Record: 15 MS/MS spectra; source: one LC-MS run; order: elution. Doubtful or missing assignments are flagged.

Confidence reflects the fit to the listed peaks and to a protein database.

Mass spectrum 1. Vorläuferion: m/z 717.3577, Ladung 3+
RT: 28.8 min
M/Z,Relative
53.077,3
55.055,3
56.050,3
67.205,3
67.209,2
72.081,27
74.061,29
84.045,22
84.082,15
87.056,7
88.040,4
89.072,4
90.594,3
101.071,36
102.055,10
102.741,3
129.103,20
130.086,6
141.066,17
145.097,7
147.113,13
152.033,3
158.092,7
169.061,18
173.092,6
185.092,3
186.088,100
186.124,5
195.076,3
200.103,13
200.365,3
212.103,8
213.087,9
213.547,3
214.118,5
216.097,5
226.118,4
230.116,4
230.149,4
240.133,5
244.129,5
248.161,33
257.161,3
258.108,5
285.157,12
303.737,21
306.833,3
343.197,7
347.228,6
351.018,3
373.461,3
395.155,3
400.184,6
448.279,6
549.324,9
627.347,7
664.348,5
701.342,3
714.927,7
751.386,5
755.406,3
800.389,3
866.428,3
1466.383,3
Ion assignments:
- 147.113: y_1 +K
- 74.061: y_1++
- 248.161: y_2 +T
- 347.228: y_3 +V
- 448.279: y_4 +T
- 549.324: y_5 +T
- 664.348: y_6 +D
- 751.386: y_7 +S
- 186.088: b_2 +AN
- 285.157: b_3 +V
- 400.184: b_4 +D
- 627.347: b_6 +KV
- 755.406: b_7 +Q
- 129.103: y_1-H2O
- 130.086: y_1-NH3
- 230.149: y_2-H2O
- 169.061: b_2-NH3
- 866.428: b_8-H2O
- 158.092: a_2
- 257.161: a_3
- 145.097: int TA-CO
- 173.092: int TA
- 186.124: int NV-CO
- 200.103: int AQ
- 212.103: int QT-H2O
- 214.118: int NV
- 216.097: int TN
- 230.116: int QT
- 244.129: int DK
- 258.108: int QE
- 343.197: int VDK
- 72.081: immonium V
- 84.045: immonium E-H2O
- 84.082: immonium K-NH3
- 87.056: immonium N
- 88.040: immonium D
- 101.071: immonium Q
- 102.055: immonium E
Sequence: ANVDKVQETAQTNSDTTVTK, 99%
Protein: Exopolysaccharide export protein/domain GumC/Wzc1 (GumC) (R53137_KAKDMLNK_00104, A0ABN9YNG7) | Location: 3771-3790 | Stretches of unproven order: A1-N2, K5-V6, E8-N13

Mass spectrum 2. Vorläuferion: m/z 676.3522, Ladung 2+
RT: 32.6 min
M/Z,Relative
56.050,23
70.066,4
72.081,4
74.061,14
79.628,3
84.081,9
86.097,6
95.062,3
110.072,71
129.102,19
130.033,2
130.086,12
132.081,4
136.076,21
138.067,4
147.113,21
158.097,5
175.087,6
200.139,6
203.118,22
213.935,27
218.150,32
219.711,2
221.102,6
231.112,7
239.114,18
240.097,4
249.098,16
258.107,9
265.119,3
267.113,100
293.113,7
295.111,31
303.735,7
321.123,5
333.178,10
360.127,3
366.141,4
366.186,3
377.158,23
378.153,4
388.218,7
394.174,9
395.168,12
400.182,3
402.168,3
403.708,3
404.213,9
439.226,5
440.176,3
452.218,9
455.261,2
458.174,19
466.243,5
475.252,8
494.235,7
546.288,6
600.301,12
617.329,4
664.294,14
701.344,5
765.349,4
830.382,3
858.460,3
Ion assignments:
- 147.113: y_1 +K
- 218.150: y_2 +A
- 333.178: y_3 +D
- 404.213: y_4 +A
- 475.252: y_5 +A
- 546.288: y_6 +A
- 617.329: y_7 +A
- 858.460: y_10 +GAL
- 267.113: b_2 +HE
- 395.168: b_3 +Q
- 494.235: b_4 +V
- 403.708: b_8++
- 439.226: b_9++ +A
- 129.102: y_1-H2O
- 130.086: y_1-NH3
- 200.139: y_2-H2O
- 600.301: y_7-NH3
- 249.098: b_2-H2O
- 377.158: b_3-H2O
- 466.243: b_10-NH3++
- 239.114: a_2
- 240.097: int EQ-H2O
- 258.107: int EQ
- 72.081: immonium V
- 84.081: immonium K-NH3
- 86.097: immonium L/I
- 110.072: immonium H
Sequence: HEQVGALAAAADAK, 99%
Stretches of unproven order: H1-E2, G5-L7
Likely interfering peptide: M[Oxidation]FYETPDSM[Oxidation]AK (2+), giving b_2 295.111, y_4 452.218, b_3 458.174, y_6 664.294, y_7 765.349

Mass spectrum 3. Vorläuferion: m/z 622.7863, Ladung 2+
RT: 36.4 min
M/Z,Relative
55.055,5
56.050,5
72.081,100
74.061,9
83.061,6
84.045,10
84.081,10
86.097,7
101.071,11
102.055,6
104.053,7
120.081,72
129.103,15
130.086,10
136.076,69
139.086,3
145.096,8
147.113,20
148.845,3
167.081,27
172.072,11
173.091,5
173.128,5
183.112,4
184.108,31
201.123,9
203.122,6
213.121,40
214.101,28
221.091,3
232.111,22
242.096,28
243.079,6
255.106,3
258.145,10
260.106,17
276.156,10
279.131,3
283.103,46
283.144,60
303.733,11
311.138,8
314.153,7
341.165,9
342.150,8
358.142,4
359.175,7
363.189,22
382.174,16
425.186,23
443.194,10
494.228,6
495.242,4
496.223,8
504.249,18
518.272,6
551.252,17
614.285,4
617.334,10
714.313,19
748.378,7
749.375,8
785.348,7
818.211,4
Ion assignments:
- 147.113: y_1 +K
- 276.156: y_2 +E
- 363.189: y_3 +S
- 494.228: y_4 +M
- 551.252: y_5 +G
- 714.313: y_6 +Y
- 785.348: y_7 +A
- 260.106: b_2 +QM
- 359.175: b_3 +V
- 129.103: y_1-H2O
- 130.086: y_1-NH3
- 258.145: y_2-H2O
- 242.096: b_2-H2O
- 243.079: b_2-NH3
- 341.165: b_3-H2O
- 342.150: b_3-NH3
- 443.194: b_4-NH3
- 101.071: a_1
- 232.111: a_2
- 145.096: int TA-CO
- 173.091: int TA
- 173.128: int VT-CO
- 183.112: int VT-H2O
- 201.123: int VT
- 221.091: int YG
- 72.081: immonium V
- 74.061: immonium T
- 84.045: immonium E-H2O
- 84.081: immonium K-NH3
- 102.055: immonium E
- 104.053: immonium M
- 136.076: immonium Y
Sequence: QMVTAYGMSEK, 99%
Protein: ATP-dependent zinc metalloprotease FtsH (ftsH, A0ABN9YVI6) | Location: 537-547 | Stretches of unproven order: Q1-M2

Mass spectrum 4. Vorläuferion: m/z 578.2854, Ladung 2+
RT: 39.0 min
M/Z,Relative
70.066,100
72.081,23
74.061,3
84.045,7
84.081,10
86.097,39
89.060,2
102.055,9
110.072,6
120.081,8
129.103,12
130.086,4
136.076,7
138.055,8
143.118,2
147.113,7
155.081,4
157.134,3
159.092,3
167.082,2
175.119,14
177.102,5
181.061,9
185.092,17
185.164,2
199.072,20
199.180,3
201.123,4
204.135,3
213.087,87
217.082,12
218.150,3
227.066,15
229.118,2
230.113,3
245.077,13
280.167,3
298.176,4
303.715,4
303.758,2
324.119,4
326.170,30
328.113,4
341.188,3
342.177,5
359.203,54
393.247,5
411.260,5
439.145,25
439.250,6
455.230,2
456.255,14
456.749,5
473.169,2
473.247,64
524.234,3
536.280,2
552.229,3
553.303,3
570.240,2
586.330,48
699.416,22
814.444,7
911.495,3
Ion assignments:
- 175.119: y_1 +R
- 359.203: y_3 +PS
- 473.247: y_4 +N
- 586.330: y_5 +L
- 699.416: y_6 +L
- 814.444: y_7 +D
- 911.495: y_8 +P
- 456.255: y_8++
- 245.077: b_2 +ED
- 570.240: b_5 +PDL
- 342.177: y_3-NH3
- 227.066: b_2-H2O
- 324.119: b_3-H2O
- 439.145: b_4-H2O
- 552.229: b_5-H2O
- 102.055: a_1
- 217.082: a_2
- 167.082: int PS-H2O
- 185.092: int PS
- 201.123: int DL-CO
- 213.087: int DP
- 229.118: int DL
- 326.170: int PDL
- 328.113: int DPD
- 70.066: immonium P
- 84.045: immonium E-H2O
- 86.097: immonium L/I
Sequence: EDPDLLNPSR, 99%
Protein: Signal recognition particle protein (ffh, A0ABN9YNE9) | Location: 398-407 | Stretches of unproven order: E1-D2, P8-S9

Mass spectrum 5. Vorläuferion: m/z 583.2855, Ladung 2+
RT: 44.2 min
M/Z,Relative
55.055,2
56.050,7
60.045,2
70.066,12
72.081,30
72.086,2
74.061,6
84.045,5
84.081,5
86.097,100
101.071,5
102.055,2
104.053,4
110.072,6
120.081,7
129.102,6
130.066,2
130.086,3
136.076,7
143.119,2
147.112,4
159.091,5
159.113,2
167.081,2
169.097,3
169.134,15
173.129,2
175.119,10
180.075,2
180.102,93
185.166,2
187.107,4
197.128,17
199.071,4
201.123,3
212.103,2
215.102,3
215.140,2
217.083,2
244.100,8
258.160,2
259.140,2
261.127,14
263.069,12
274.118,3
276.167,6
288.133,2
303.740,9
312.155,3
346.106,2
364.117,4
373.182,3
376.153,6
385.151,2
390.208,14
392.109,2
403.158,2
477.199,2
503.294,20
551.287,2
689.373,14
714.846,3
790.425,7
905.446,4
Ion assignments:
- 175.119: y_1 +R
- 276.167: y_2 +T
- 390.208: y_3 +N
- 503.294: y_4 +L
- 689.373: y_5 +W
- 790.425: y_6 +T
- 905.446: y_7 +D
- 261.127: b_2 +LM[Oxidation]
- 376.153: b_3 +D
- 477.199: b_4 +T
- 259.140: y_2-NH3
- 373.182: y_3-NH3
- 197.128: b_2-CH4SO
- 312.155: b_3-CH4SO
- 551.287: precursor-CH4SO++
- 346.106: int M[Oxidation]DT-H2O
- 364.117: int M[Oxidation]DT
- 385.151: int DTW-H2O
- 403.158: int DTW
- 74.061: immonium T
- 86.097: immonium L/I
- 104.053: immonium M
- 159.091: immonium W
Sequence: LM[Oxidation]DTWLNTR, 99%
Stretches of unproven order: L1-M2

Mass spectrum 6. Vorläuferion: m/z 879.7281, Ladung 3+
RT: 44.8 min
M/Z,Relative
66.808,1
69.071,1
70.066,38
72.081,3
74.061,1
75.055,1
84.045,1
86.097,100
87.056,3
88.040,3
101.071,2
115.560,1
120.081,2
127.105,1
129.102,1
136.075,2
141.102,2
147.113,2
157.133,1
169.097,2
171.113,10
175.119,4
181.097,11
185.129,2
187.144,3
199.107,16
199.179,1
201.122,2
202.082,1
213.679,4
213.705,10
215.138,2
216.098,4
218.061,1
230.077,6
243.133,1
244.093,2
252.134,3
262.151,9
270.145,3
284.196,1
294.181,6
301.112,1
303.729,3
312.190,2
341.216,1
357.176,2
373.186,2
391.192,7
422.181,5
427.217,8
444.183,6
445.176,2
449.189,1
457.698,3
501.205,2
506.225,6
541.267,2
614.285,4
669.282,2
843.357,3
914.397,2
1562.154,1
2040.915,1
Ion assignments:
- 175.119: y_1 +R
- 262.151: y_2 +S
- 391.192: y_3 +E
- 506.225: y_4 +D
- 669.282: y_5 +Y
- 444.183: b_4
- 501.205: b_5 +G
- 614.285: b_6 +L
- 843.357: b_8 +ND
- 422.181: b_8++
- 914.397: b_9 +A
- 457.698: b_9++
- 373.186: y_3-H2O
- 449.189: b_9-NH3++
- 141.102: int AP-CO
- 157.133: int AL-CO
- 169.097: int AP
- 171.113: int GL
- 181.097: int PT-H2O
- 185.129: int AL
- 187.144: int TI-CO
- 199.107: int PT
- 202.082: int NS
- 215.138: int TI
- 216.098: int DQ-CO
- 230.077: int ND
- 244.093: int DQ
- 252.134: int APT-H2O
- 270.145: int APT
- 294.181: int PTI-H2O
- 301.112: int NDA
- 312.190: int PTI
- 427.217: int PTID
- 70.066: immonium P
- 74.061: immonium T
- 84.045: immonium E-H2O
- 86.097: immonium L/I
- 87.056: immonium N
- 88.040: immonium D
- 101.071: immonium Q
- 136.075: immonium Y
Sequence: RDGDGLNDALAPTIDNSDQYDESR, 90%
Protein: Cell-cycle regulation histidine triad protein (FTRO_0021340, A0A3F3GY00) | Location: 106-129 | Stretches of unproven order: R1-D4, N7-D8, L10-Q19

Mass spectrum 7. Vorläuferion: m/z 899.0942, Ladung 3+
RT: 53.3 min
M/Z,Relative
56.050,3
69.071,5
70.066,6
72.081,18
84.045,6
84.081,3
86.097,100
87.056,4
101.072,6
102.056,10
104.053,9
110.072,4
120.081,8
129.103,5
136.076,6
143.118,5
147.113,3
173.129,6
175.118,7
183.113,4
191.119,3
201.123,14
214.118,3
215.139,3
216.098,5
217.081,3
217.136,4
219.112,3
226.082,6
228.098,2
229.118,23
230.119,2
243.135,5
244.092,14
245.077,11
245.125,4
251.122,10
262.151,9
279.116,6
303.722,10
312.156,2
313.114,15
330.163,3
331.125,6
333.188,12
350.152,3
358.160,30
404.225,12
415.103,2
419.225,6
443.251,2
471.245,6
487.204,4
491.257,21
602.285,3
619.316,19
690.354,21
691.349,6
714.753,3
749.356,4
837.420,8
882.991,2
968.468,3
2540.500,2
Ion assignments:
- 175.118: y_1 +R
- 262.151: y_2 +S
- 333.188: y_3 +A
- 404.225: y_4 +A
- 491.257: y_5 +S
- 619.316: y_6 +Q
- 690.354: y_7 +A
- 837.420: y_8 +F
- 968.468: y_9 +M
- 229.118: b_2 +ID
- 358.160: b_3 +E
- 471.245: b_4 +L
- 245.125: y_2-NH3
- 602.285: y_6-NH3
- 201.123: a_2
- 330.163: a_3
- 443.251: a_4
- 191.119: int FA-CO
- 214.118: int VN
- 215.139: int EL-CO
- 216.098: int QS
- 217.081: int ES
- 219.112: int FA
- 243.135: int EL
- 244.092: int DQ
- 245.077: int DE
- 251.122: int MF-CO
- 279.116: int MF
- 313.114: int NES-H2O
- 331.125: int NES
- 350.152: int MFA
- 487.204: int DELE
- 72.081: immonium V
- 84.045: immonium E-H2O
- 86.097: immonium L/I
- 87.056: immonium N
- 101.072: immonium Q
- 102.056: immonium E
- 104.053: immonium M
- 120.081: immonium F
Sequence: IDELEGERDQVNESIMFAQSAASR, 99%
Protein: Interacts with FtsZ and MinD (DivIVA) (FTRO_0012580, A0A3F3GWU6) | Location: 58-81 | Stretches of unproven order: I1-D2, E5-I15

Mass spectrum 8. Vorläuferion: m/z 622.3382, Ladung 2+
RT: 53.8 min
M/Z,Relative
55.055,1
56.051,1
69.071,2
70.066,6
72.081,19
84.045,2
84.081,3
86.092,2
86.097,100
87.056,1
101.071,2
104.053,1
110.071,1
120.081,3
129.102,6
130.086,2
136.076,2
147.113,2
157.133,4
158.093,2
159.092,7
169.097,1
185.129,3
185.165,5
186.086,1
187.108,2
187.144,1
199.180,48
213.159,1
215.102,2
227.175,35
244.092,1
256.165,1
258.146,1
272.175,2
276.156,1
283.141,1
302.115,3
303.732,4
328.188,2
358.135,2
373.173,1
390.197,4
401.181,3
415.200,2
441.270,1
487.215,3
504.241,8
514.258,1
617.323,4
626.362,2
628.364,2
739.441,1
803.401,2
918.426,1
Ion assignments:
- 147.113: y_1 +K
- 276.156: y_2 +E
- 390.197: y_3 +N
- 504.241: y_4 +N
- 617.323: y_5 +I
- 803.401: y_6 +W
- 918.426: y_7 +D
- 227.175: b_2 +IL
- 441.270: b_4 +VD
- 129.102: y_1-H2O
- 130.086: y_1-NH3
- 258.146: y_2-H2O
- 373.173: y_3-NH3
- 487.215: y_4-NH3
- 199.180: a_2
- 185.165: int LV-CO
- 187.108: int VD-CO
- 213.159: int LV
- 215.102: int VD
- 244.092: int NE
- 302.115: int DW
- 328.188: int LVD
- 358.135: int NNE
- 401.181: int VDW
- 415.200: int DWI
- 72.081: immonium V
- 84.045: immonium E-H2O
- 84.081: immonium K-NH3
- 86.097: immonium L/I
- 87.056: immonium N
- 159.092: immonium W
Sequence: ILVDWINNEK, 99%
Protein: UPF0374/DUF402 family (YgaC) (FTRO_0030300, A0A3F3H9L7) | Location: 153-162 | Stretches of unproven order: none

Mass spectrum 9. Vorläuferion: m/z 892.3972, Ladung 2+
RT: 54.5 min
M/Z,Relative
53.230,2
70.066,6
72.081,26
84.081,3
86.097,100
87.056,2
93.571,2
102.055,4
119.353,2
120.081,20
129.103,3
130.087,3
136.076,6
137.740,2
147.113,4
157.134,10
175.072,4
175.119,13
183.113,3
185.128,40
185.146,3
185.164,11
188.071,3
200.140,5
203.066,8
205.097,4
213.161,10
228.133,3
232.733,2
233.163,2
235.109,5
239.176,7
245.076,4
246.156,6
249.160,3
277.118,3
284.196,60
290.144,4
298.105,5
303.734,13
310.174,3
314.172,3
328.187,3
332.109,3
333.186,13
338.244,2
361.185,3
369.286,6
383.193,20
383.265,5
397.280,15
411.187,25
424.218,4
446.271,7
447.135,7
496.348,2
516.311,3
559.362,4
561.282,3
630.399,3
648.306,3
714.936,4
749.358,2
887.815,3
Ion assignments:
- 147.113: y_1 +K
- 310.174: y_2 +Y
- 424.218: y_3 +N
- 561.282: y_4 +H
- 648.306: y_5 +S
- 749.358: y_6 +T
- 298.105: b_3 +[Gln->pyro-Glu]-QDA
- 411.187: b_4 +L
- 129.103: y_1-H2O
- 130.087: y_1-NH3
- 383.193: a_4
- 84.081: immonium K-NH3
- 86.097: immonium L/I
- 87.056: immonium N
- 102.055: immonium E
- 120.081: immonium F
- 136.076: immonium Y
Sequence: [Gln->pyro-Glu]-QDALFSNFETSHNYK, 99%
Stretches of unproven order: Q1-A3, F5-E9
Likely interfering peptide: ALVIVDEGNQNALLSAR (2+), giving y_1 175.119, b_2 185.128, y_2 246.156, b_3 284.196, y_3 333.186, b_4 397.280, y_4 446.271, b_5 496.348

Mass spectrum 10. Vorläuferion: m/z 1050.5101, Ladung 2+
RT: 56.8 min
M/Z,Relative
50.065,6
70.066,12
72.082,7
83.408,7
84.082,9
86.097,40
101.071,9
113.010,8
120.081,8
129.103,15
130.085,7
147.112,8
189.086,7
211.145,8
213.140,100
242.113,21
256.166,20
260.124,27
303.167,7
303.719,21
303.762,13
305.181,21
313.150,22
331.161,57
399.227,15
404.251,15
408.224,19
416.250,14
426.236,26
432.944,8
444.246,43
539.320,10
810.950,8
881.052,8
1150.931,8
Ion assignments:
- 147.112: y_1 +K
- 305.181: y_3 +AS
- 404.251: y_4 +V
- 189.086: b_2 +ST
- 260.124: b_3 +A
- 331.161: b_4 +A
- 444.246: b_5 +L
- 129.103: y_1-H2O
- 130.085: y_1-NH3
- 242.113: b_3-H2O
- 313.150: b_4-H2O
- 426.236: b_5-H2O
- 539.320: b_6-H2O
- 303.167: a_4
- 416.250: a_5
- 256.166: int AAL
- 72.082: immonium V
- 84.082: immonium K-NH3
- 86.097: immonium L/I
- 101.071: immonium Q
Sequence: STAALLGQDAYDLM[Oxidation]TEVASK, 90%
Stretches of unproven order: S1-T2, L6-E16, A18-S19

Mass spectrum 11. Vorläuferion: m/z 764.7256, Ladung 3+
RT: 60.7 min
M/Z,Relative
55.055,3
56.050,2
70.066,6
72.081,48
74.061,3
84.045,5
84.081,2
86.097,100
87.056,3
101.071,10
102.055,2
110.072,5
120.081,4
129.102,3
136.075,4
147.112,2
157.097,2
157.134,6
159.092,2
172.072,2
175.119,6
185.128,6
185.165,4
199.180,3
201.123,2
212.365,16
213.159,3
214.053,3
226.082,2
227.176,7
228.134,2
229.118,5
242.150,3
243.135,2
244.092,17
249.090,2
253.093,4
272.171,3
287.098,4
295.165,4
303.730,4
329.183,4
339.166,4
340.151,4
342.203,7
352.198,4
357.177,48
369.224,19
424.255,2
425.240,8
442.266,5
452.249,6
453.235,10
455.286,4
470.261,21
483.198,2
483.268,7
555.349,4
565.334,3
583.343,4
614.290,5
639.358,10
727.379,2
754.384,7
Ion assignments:
- 175.119: y_1 +R
- 272.171: y_2 +P
- 369.224: y_3 +P
- 483.268: y_4 +N
- 639.358: y_6 +GV
- 754.384: y_7 +D
- 253.093: b_2 +DH
- 614.290: b_5 +TFI
- 727.379: b_6 +L
- 352.198: y_3-NH3
- 483.198: b_4-H2O
- 129.102: int GV-CO
- 157.097: int GV
- 157.134: int LA-CO
- 172.072: int NG
- 185.128: int LA
- 185.165: int VL-CO
- 199.180: int IL-CO
- 201.123: int LD-CO
- 213.159: int VL
- 226.082: int EN-H2O
- 227.176: int IL
- 229.118: int LD
- 243.135: int LE
- 244.092: int EN
- 287.098: int NGD
- 339.166: int LEN-H2O
- 357.177: int LEN
- 470.261: int ILEN
- 70.066: immonium P
- 72.081: immonium V
- 74.061: immonium T
- 84.045: immonium E-H2O
- 86.097: immonium L/I
- 87.056: immonium N
- 102.055: immonium E
- 110.072: immonium H
- 120.081: immonium F
Sequence: DHTFILENGDVLALDGVNPPR, 90%
Protein: Ribonuclease J (rnj, A0ABM9MYS1) | Location: 415-435 | Stretches of unproven order: D1-H2, T3-I5, E7-L14, G16-V17

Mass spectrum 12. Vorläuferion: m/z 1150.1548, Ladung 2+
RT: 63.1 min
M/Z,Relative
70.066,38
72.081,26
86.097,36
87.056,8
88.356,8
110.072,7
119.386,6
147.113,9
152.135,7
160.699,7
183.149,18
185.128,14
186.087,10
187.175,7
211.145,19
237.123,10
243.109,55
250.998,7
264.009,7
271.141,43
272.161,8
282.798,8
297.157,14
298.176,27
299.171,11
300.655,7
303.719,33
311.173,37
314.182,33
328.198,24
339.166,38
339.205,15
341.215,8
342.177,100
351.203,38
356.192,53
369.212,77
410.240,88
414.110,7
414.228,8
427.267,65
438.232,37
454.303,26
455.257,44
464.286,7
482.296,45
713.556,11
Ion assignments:
- 147.113: y_1 +K
- 271.141: b_3 +VGN
- 342.177: b_4 +A
- 455.257: b_5 +L
- 438.232: b_5-NH3
- 314.182: a_4
- 427.267: a_5
- 243.109: int GNA
- 272.161: int LSA
- 298.176: int PLS
- 299.171: int NAL
- 356.192: int GNAL
- 369.212: int PLSA
- 482.296: int PLSAI
- 70.066: immonium P
- 72.081: immonium V
- 86.097: immonium L/I
- 87.056: immonium N
- 110.072: immonium H
Sequence: VGNALPLSAIPEGTLIHNIELK, 60% / none of these, 40%

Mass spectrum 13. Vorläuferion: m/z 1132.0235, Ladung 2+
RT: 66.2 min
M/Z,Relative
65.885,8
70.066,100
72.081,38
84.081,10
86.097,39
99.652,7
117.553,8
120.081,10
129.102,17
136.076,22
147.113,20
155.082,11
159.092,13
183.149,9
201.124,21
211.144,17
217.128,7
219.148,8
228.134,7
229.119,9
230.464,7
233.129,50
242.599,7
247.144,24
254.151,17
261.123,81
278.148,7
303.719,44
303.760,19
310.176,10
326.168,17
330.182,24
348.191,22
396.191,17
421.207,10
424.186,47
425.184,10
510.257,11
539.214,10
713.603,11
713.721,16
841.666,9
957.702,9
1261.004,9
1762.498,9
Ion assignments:
- 147.113: y_1 +K
- 310.176: y_2 +Y
- 510.257: y_4 +AE
- 229.119: b_2 +DI
- 326.168: b_3 +P
- 129.102: y_1-H2O
- 421.207: y_3-H2O
- 201.124: a_2
- 424.186: int PYY
- 70.066: immonium P
- 72.081: immonium V
- 84.081: immonium K-NH3
- 86.097: immonium L/I
- 136.076: immonium Y
- 159.092: immonium W
Sequence: DIPYYWTTDVNGAAWAEYK, 90%
Protein: Fructokinase (FTRO_0070900, A0A3F3H2T3) | Location: 98-116 | Stretches of unproven order: D1-I2, Y4-W15, A16-E17

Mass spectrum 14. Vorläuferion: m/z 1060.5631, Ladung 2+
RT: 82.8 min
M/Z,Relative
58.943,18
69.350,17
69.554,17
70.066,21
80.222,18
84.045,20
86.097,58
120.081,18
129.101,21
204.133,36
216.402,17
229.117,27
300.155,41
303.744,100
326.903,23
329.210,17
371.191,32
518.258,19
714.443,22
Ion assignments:
- 204.133: y_2 +GK
- 714.443: y_7
- 229.117: b_2 +DL
- 300.155: b_3 +A
- 371.191: b_4 +A
- 518.258: b_5 +F
- 129.101: y_1-H2O
- 84.045: immonium E-H2O
- 86.097: immonium L/I
- 120.081: immonium F
Sequence: DLAAFIEEESTVTVAQVIGK, 90%
Protein: RNA-binding protein YhbY (YhbY) (FTRO_0060280, A0A3F3H4B9) | Location: 62-81 | Stretches of unproven order: D1-L2, I6-T13, V14-I18, G19-K20

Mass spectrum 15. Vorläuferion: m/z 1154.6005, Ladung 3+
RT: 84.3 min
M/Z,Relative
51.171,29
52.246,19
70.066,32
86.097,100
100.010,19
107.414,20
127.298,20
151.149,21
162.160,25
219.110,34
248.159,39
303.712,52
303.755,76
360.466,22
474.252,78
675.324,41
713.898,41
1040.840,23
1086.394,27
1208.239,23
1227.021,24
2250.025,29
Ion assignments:
- 248.159: y_2 +TK
- 474.252: y_4 +PE
- 675.324: y_6 +SN
- 219.110: b_2 +FA
- 70.066: immonium P
- 86.097: immonium L/I
Sequence: FAIDQLPVVDILTLAATGTEM[Oxidation]NTGSVISNPETK, 60% / none of these, 40%

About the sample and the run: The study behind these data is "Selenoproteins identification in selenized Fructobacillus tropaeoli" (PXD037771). Organism of origin: Fructobacillus tropaeoli. Sample conditions: strain: CRL 2034; material: cell-free extract; medium: MRSf; time: 24 h growth; extract: size-exclusion chromatography selenium peak fraction, trypsin digest. enzyme=trypsin. Note that the data were acquired on Q Exactive HF with HCD fragmentation.